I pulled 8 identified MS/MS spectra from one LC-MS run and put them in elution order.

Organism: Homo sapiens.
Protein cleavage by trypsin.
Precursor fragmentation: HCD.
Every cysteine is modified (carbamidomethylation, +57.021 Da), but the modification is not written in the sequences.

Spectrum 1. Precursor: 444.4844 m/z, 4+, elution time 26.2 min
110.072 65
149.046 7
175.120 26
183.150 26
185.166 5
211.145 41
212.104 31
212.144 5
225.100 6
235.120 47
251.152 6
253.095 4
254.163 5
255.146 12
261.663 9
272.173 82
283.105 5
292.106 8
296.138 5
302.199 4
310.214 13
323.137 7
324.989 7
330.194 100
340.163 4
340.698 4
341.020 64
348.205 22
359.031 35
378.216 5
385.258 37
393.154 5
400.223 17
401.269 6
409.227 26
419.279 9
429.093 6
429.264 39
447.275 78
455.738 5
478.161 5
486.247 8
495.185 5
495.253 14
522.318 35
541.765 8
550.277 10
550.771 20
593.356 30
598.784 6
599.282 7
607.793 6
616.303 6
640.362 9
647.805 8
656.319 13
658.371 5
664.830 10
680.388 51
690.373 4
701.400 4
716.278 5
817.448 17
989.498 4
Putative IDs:
#1 HPLVPNQGDHSAHLPR, almost certain, 99%
Mods: none
Observed mass: 1773.908 Da
Matched peaks:
  175.120 y_1
  272.173 y_2
  385.258 y_3
  522.318 y_4
  261.663 y_4^2
  593.356 y_5
  680.388 y_6
  340.698 y_6^2
  817.448 y_7
  409.227 y_7^2
  989.498 y_9
  495.253 y_9^2
  616.303 y_11^2
  664.830 y_12^2
  235.120 b_2
  348.205 b_3
  447.275 b_4
  658.371 b_6
  254.163 y_2-H2O
  255.146 y_2-NH3
  400.223 y_7-H2O^2
  486.247 y_9-H2O^2
  550.277 y_10-H2O^2
  550.771 y_10-NH3^2
  607.793 y_11-NH3^2
  656.319 y_12-NH3^2
  330.194 b_3-H2O
  429.264 b_4-H2O
  640.362 b_6-H2O
  419.279 a_4
  183.150 internal-PL-CO
  211.145 internal-PL
  212.104 internal-PN
  225.100 internal-HS
  251.152 internal-HL
  253.095 internal-DH
  296.138 internal-HSA
  310.214 internal-PLV
  340.163 internal-PNQ
  110.072 imm H

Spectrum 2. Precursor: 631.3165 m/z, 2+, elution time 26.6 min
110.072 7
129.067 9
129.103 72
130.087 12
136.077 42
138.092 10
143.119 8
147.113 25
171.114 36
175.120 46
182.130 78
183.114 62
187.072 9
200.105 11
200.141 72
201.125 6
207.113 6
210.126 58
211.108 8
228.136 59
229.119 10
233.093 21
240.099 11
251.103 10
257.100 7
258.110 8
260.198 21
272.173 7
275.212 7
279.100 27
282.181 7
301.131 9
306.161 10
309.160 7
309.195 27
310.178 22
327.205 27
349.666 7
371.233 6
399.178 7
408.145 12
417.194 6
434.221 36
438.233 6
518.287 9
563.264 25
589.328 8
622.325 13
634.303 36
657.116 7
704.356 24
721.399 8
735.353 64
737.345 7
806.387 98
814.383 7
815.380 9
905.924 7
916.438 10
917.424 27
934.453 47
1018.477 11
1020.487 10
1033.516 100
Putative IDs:
#1 QVVQATAEQMR isolated at M+1, highly likely, 85%
#2 anything else, less likely, 15%
Mods: none
Observed mass: 1260.618 Da (M+1 peak)
Matched peaks:
  175.120 y_1
  306.161 y_2
  434.221 y_3
  563.264 y_4
  634.303 y_5
  735.353 y_6
  806.387 y_7
  934.453 y_8
  1033.516 y_9
  228.136 b_2
  327.205 b_3
  417.194 y_3-NH3
  916.438 y_8-H2O
  917.424 y_8-NH3
  210.126 b_2-H2O
  211.108 b_2-NH3
  309.195 b_3-H2O
  310.178 b_3-NH3
  438.233 b_4-NH3
  200.141 a_2
  200.105 internal-QA
  240.099 internal-EQ-H2O
  258.110 internal-EQ

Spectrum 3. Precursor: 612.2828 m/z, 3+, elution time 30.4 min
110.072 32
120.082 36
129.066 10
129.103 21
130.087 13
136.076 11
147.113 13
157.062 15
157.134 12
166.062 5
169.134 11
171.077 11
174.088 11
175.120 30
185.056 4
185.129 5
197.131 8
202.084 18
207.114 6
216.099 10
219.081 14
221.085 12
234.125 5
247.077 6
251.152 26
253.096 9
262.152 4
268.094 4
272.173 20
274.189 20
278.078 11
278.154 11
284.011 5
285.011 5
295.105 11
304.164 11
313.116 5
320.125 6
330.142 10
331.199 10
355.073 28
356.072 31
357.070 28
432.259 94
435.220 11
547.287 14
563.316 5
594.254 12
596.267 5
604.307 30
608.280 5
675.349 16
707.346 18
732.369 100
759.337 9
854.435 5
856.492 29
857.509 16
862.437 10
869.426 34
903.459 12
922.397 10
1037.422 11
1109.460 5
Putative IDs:
#1 NSQSFDSSLHGAGN[Deamidated]GISR, almost certain, 99%
Mods: deamidation on N14
Observed mass: 1833.827 Da
Matched peaks:
  175.120 y_1
  262.152 y_2
  432.259 y_4
  547.287 y_5
  604.307 y_6
  675.349 y_7
  732.369 y_8
  869.426 y_9
  435.220 y_9^2
  202.084 b_2
  330.142 b_3
  185.056 b_2-NH3
  313.116 b_3-NH3
  174.088 a_2
  129.066 internal-GA
  216.099 internal-SQ
  251.152 internal-LH
  110.072 imm H
  120.082 imm F

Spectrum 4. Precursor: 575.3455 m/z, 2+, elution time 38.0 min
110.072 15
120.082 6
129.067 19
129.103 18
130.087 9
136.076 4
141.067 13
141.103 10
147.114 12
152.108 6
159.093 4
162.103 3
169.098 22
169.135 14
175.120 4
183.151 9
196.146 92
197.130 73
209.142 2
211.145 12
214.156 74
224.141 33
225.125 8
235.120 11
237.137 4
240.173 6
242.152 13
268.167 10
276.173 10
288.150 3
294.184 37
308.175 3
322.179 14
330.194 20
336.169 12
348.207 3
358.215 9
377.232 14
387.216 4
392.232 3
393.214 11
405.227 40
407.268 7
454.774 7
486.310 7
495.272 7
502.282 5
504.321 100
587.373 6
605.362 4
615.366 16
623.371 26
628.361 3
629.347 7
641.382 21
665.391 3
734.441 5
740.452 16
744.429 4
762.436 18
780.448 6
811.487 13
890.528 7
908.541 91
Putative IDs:
#1 QLPAVHPIFK, almost certain, 99%
Mods: none
Observed mass: 1148.676 Da
Matched peaks:
  147.114 y_1
  294.184 y_2
  407.268 y_3
  504.321 y_4
  641.382 y_5
  740.452 y_6
  811.487 y_7
  908.541 y_8
  454.774 y_8^2
  242.152 b_2
  129.103 y_1-H2O
  130.087 y_1-NH3
  276.173 y_2-H2O
  486.310 y_4-H2O
  224.141 b_2-H2O
  225.125 b_2-NH3
  322.179 b_3-NH3
  392.232 b_4-H2O
  393.214 b_4-NH3
  628.361 b_6-H2O
  629.347 b_6-NH3
  214.156 a_2
  141.103 internal-PA-CO
  169.098 internal-PA
  183.151 internal-LP-CO
  209.142 internal-VH-CO
  211.145 internal-LP
  235.120 internal-HP
  237.137 internal-VH
  268.167 internal-PAV
  308.175 internal-AVH
  348.207 internal-HPI
  358.215 internal-PIF
  405.227 internal-PAVH
  495.272 internal-HPIF
  502.282 internal-PAVHP
  615.366 internal-PAVHPI
  110.072 imm H
  120.082 imm F

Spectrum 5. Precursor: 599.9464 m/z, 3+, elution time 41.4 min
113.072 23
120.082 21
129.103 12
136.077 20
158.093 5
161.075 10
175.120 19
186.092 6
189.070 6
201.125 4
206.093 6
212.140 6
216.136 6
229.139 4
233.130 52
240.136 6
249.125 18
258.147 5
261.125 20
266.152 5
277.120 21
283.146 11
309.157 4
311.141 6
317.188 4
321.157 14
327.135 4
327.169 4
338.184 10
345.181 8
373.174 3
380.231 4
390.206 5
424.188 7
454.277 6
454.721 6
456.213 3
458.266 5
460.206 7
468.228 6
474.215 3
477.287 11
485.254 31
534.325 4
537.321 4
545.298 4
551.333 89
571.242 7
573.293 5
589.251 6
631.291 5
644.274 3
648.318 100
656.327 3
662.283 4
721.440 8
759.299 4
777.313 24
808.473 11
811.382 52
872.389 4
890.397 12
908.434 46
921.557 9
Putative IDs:
#1 GMESKEDIPYYFYR, almost certain, 99%
Mods: none
Observed mass: 1796.817 Da
Matched peaks:
  175.120 y_1
  338.184 y_2
  485.254 y_3
  648.318 y_4
  811.382 y_5
  908.434 y_6
  454.721 y_6^2
  189.070 b_2
  662.283 b_6
  777.313 b_7
  890.397 b_8
  158.093 y_1-NH3
  321.157 y_2-NH3
  468.228 y_3-NH3
  631.291 y_4-NH3
  644.274 b_6-H2O
  759.299 b_7-H2O
  872.389 b_8-H2O
  161.075 a_2
  216.136 internal-SK
  233.130 internal-PY-CO
  240.136 internal-KE-H2O
  258.147 internal-KE
  261.125 internal-PY
  283.146 internal-YF-CO
  311.141 internal-YF
  327.135 internal-YY
  327.169 internal-ESK-H2O
  345.181 internal-ESK
  373.174 internal-KED
  424.188 internal-PYY
  460.206 internal-SKED
  120.082 imm F
  136.077 imm Y

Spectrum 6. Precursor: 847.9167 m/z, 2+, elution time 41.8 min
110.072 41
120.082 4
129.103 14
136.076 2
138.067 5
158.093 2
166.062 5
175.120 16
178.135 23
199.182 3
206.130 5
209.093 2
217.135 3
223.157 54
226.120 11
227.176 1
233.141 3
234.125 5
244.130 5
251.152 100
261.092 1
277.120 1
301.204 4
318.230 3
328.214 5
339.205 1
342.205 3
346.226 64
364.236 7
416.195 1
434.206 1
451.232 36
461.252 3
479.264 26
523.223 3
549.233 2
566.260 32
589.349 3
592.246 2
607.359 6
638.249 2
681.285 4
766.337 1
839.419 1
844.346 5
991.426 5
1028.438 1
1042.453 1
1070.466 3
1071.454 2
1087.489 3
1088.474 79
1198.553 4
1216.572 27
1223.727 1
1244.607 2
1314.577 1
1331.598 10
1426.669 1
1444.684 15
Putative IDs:
#1 HLLDKPFYN[Deamidated]DFER, almost certain, 99%
Mods: deamidation on N9
Observed mass: 1693.819 Da
Matched peaks:
  175.120 y_1
  451.232 y_3
  566.260 y_4
  681.285 y_5
  844.346 y_6
  991.426 y_7
  1088.474 y_8
  1216.572 y_9
  1331.598 y_10
  1444.684 y_11
  251.152 b_2
  364.236 b_3
  479.264 b_4
  607.359 b_5
  1244.607 b_10
  158.093 y_1-NH3
  434.206 y_3-NH3
  549.233 y_4-NH3
  1070.466 y_8-H2O
  1071.454 y_8-NH3
  1198.553 y_9-H2O
  1314.577 y_10-NH3
  1426.669 y_11-H2O
  233.141 b_2-H2O
  346.226 b_3-H2O
  461.252 b_4-H2O
  589.349 b_5-H2O
  223.157 a_2
  199.182 internal-LL-CO
  227.176 internal-LL
  244.130 internal-DK
  277.120 internal-FE
  342.205 internal-LLD
  523.223 internal-PFYN[Deamidated]
  638.249 internal-PFYN[Deamidated]D
  110.072 imm H
  120.082 imm F
  136.076 imm Y

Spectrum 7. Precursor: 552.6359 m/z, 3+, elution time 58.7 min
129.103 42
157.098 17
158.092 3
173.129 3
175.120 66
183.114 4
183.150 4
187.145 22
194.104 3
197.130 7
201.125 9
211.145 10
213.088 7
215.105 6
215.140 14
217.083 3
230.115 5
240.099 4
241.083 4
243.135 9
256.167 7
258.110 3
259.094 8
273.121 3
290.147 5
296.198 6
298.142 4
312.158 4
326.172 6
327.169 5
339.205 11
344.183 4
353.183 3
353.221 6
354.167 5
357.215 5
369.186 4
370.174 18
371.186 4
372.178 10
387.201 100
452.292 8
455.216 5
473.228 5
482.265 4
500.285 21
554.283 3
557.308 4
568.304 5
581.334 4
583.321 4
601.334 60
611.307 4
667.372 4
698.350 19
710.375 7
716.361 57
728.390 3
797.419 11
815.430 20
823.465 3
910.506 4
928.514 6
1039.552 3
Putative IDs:
#1 GVVTIEQ[Deamidated]IVDTLPDR, almost certain, 99%
Mods: deamidation on Q7
Observed mass: 1654.886 Da
Matched peaks:
  175.120 y_1
  290.147 y_2
  387.201 y_3
  194.104 y_3^2
  500.285 y_4
  601.334 y_5
  716.361 y_6
  815.430 y_7
  928.514 y_8
  157.098 b_2
  256.167 b_3
  357.215 b_4
  728.390 b_7
  158.092 y_1-NH3
  273.121 y_2-NH3
  370.174 y_3-NH3
  583.321 y_5-H2O
  698.350 y_6-H2O
  797.419 y_7-H2O
  910.506 y_8-H2O
  1039.552 y_9-H2O
  339.205 b_4-H2O
  452.292 b_5-H2O
  581.334 b_6-H2O
  710.375 b_7-H2O
  823.465 b_8-H2O
  129.103 a_2
  173.129 internal-VT-CO
  183.114 internal-VT-H2O
  183.150 internal-LP-CO
  187.145 internal-TI-CO
  197.130 internal-TI-H2O
  201.125 internal-VT
  211.145 internal-LP
  213.088 internal-PD
  215.105 internal-VD
  215.140 internal-TI
  217.083 internal-DT
  241.083 internal-EQ[Deamidated]-H2O
  243.135 internal-IE
  259.094 internal-EQ[Deamidated]
  326.172 internal-LPD
  344.183 internal-TIE
  354.167 internal-IEQ[Deamidated]-H2O
  372.178 internal-IEQ[Deamidated]
  473.228 internal-TIEQ[Deamidated]

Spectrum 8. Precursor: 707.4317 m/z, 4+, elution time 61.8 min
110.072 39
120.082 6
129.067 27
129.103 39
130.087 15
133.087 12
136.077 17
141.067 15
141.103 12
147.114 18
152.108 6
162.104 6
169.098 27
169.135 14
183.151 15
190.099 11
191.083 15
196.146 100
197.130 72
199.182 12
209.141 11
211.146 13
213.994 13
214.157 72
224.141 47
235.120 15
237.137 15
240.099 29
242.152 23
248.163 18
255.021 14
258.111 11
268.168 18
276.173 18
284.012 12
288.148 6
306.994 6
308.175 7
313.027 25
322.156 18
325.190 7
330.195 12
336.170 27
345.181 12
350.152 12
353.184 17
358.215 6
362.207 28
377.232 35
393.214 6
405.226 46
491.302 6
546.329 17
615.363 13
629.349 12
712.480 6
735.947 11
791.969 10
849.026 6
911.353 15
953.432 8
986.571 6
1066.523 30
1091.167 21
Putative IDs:
#1 QLPAVHPIFKLLVAHVRFTIAINTK, highly likely, 90%
Mods: none
Observed mass: 2825.698 Da
Matched peaks:
  147.114 y_1
  248.163 y_2
  362.207 y_3
  546.329 y_5
  1091.167 y_19^2
  242.152 b_2
  129.103 y_1-H2O
  130.087 y_1-NH3
  345.181 y_3-NH3
  224.141 b_2-H2O
  393.214 b_4-NH3
  491.302 b_5-H2O
  629.349 b_6-NH3
  214.157 a_2
  268.168 internal-PAV
  308.175 internal-AVH
  358.215 internal-PIF
  405.226 internal-RFT
  615.363 internal-PAVHPI
  712.480 internal-PIFKLL
  110.072 imm H
  120.082 imm F